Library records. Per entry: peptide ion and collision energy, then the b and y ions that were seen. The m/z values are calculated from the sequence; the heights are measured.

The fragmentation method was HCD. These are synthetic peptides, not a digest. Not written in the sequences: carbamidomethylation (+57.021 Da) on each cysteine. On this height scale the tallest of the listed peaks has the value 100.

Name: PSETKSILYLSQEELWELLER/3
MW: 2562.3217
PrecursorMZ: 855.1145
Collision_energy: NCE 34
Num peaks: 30
175.119 35 y1
185.092 10 b2
304.162 19 y2
314.135 9 b3
415.182 12 b4
417.246 28 y3
428.742 2 b8 2+
510.274 8 b9 2+
530.330 45 y4
543.277 16 b5
544.293 3 y8 2+
566.816 5 b10 2+
610.332 4 b11 2+
630.309 12 b6
659.372 54 y5
674.361 5 b12 2+
738.883 6 b13 2+
743.393 12 b7
803.404 6 b14 2+
845.452 100 y6
856.477 37 b8
958.536 48 y7
1019.541 27 b9
1087.578 45 y8
1132.625 16 b10
1216.621 42 y9
1219.657 6 b11
1344.679 14 y10
1431.711 31 y11
1544.796 7 y12

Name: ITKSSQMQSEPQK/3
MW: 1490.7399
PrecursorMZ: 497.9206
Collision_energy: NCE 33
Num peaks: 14
147.113 28 y1
215.139 13 b2
275.171 5 y2
358.682 7 y6 2+
372.224 100 y3
588.299 58 y5
639.311 29 y11 2+
645.357 22 b6
689.835 32 y12 2+
716.357 30 y6
776.397 5 b7
847.398 17 y7
1062.488 5 y9
1149.521 13 y10

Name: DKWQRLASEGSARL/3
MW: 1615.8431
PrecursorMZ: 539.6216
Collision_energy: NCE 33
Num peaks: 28
132.102 3 y1
223.640 1 y4 2+
244.129 13 b2
252.150 1 y5 2+
288.203 1 y2
357.688 5 b5 2+
359.240 2 y3
360.188 1 y7 2+
414.230 2 b6 2+
430.208 5 b3
446.272 2 y4
449.748 4 b7 2+
493.264 1 b8 2+
503.294 19 y5
530.299 9 y10 2+
557.786 1 b9 2+
594.328 37 y11 2+
629.812 1 b11 2+
632.336 6 y6
687.368 100 y12 2+
714.368 1 b5
719.368 13 y7
743.381 1 b13 2+
751.415 1 y13 2+
790.405 4 y8
898.489 1 b7
903.489 2 y9
985.521 1 b8

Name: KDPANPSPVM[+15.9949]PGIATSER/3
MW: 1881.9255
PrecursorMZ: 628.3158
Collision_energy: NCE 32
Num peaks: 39
175.119 5 y1
244.129 3 b2
282.143 1 y5 2+
304.162 1 y2
312.161 1 b6 2+
341.182 1 b3
355.677 5 b7 2+
367.196 1 y7 2+
391.194 2 y3
404.203 5 b8 2+
412.219 2 b4
415.722 20 y8 2+
453.738 3 b9 2+
489.240 4 y9 2+
492.241 8 y4
526.262 10 b5
527.255 7 b10 2+
563.278 24 y5
587.300 5 y11 2+
604.292 1 b12 2+
623.315 1 b6
630.816 1 y12 2+
660.834 1 b13 2+
676.362 8 y6
679.343 2 y13 2+
710.347 18 b7
733.384 12 y7
736.364 1 y14 2+
746.877 2 b15 2+
790.393 1 b16 2+
807.400 1 b8
820.409 1 y16 2+
830.437 100 y8
906.468 21 b9
977.472 6 y9
1053.503 8 b10
1076.541 1 y10
1173.593 2 y11
1207.578 1 b12

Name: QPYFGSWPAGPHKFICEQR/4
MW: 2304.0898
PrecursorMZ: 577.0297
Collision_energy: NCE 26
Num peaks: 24
175.119 2 y1
303.178 2 y2
405.541 2 y9 3+
424.549 2 y10 3+
480.579 62 y12 3+
490.753 2 y7 2+
542.605 10 y13 3+
559.282 4 y8 2+
571.616 4 y14 3+
571.956 7 b15 3+
590.623 15 y15 3+
592.251 4 y4
607.809 8 y9 2+
636.319 23 y10 2+
639.646 10 y16 3+
671.838 25 y11 2+
680.304 2 b6
694.000 3 y17 3+
720.364 100 y12 2+
813.404 7 y13 2+
852.403 4 y6
857.430 2 b15 2+
866.383 2 b7
885.431 10 y15 2+

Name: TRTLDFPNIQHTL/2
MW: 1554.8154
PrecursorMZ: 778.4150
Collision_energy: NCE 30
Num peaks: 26
233.150 10 y2
258.156 5 b2
359.204 2 b3
367.695 2 b6 2+
370.208 45 y3
416.222 5 b7 2+
472.288 4 b4
473.243 10 b8 2+
498.267 7 y4
529.785 10 b9 2+
587.315 95 b5
593.814 4 b10 2+
611.351 3 y5
662.344 30 b11 2+
712.868 35 b12 2+
725.394 2 y6
734.383 43 b6
822.447 10 y7
831.436 2 b7
945.479 46 b8
969.515 13 y8
1058.563 36 b9
1084.542 2 y9
1186.621 100 b10
1298.674 2 y11
1323.680 5 b11